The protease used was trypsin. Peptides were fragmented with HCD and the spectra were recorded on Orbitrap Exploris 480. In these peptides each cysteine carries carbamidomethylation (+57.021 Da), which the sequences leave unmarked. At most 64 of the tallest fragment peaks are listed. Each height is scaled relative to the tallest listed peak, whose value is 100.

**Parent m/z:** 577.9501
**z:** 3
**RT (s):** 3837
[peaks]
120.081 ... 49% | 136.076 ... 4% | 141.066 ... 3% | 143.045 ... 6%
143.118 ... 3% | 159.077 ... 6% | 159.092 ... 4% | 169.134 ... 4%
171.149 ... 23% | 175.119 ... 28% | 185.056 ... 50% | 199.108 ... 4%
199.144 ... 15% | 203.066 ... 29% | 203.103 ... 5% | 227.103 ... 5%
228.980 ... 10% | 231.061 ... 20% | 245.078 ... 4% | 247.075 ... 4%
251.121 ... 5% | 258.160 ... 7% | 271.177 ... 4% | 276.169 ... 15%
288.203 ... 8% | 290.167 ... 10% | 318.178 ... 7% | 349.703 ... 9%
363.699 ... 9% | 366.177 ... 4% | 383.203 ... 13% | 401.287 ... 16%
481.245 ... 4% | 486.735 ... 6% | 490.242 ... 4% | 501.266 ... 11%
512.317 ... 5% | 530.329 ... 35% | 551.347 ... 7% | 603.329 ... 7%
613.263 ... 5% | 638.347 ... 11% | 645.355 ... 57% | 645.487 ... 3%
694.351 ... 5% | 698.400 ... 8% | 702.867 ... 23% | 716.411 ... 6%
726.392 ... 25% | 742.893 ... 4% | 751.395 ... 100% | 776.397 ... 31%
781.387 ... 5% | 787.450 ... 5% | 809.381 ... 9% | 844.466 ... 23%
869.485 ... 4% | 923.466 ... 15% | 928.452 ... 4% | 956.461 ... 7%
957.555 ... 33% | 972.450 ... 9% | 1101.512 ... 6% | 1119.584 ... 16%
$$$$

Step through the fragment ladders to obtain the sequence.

Taking the precursor at m/z 577.9501 with its charge of 3+, we get a neutral mass of 1730.828 Da.

y ladder (C-terminus first), start = water + proton (19.018):
y1 175.119: +156.101 = R
y2 288.203: +113.084 = L/I
y3 401.287: +113.084 = L/I
y4 530.329: +129.042 = E
y5 645.355: +115.026 = D
y6 776.397: +131.042 = M
y7 923.466: +147.069 = F
y9 1119.584: +196.118 = possibly P + V (order not shown)
Gap from the last y ion to MH+: 612.25 = a gap (residues unknown)

b ladder as read from the N-terminus, with a proton (1.007) as the base:
b2 231.061: +230.054 = a gap consistent with D + D
b(n) 613.263: +382.202 = a gap (residues unknown)
b(n) 809.381: +196.118 = possibly P + V (order not shown)

From these steps alone: [gap 230.054][gap 382.202][gap 196.118]FMDELLR. L is written for L/I.

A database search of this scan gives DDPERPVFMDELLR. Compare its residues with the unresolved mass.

230.054 Da is DD, whose residues add up to 230.054.
382.202 Da is PER, whose residues add up to 382.196.
196.118 Da is PV, whose residues add up to 196.121.
Calculated mass 1730.830 Da; observed 1730.828 Da.

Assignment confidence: 0.99
Fragment annotation:
120.081,immonium F
175.119,y1
199.108,internal PE-CO
203.066,a2
227.103,internal PE
231.061,b2
245.078,internal DE
247.075,internal MD
271.177,y2-NH3
288.203,y2
383.203,internal PER
401.287,y3
501.266,y12³⁺
512.317,y4-H2O
530.329,y4
613.263,b5
638.347,y10²⁺
645.355,y5
694.351,y11-NH3²⁺
702.867,y11²⁺
726.392,internal PERPVF
751.395,y12²⁺
776.397,y6
781.387,a7
809.381,b7
923.466,y7
1119.584,y9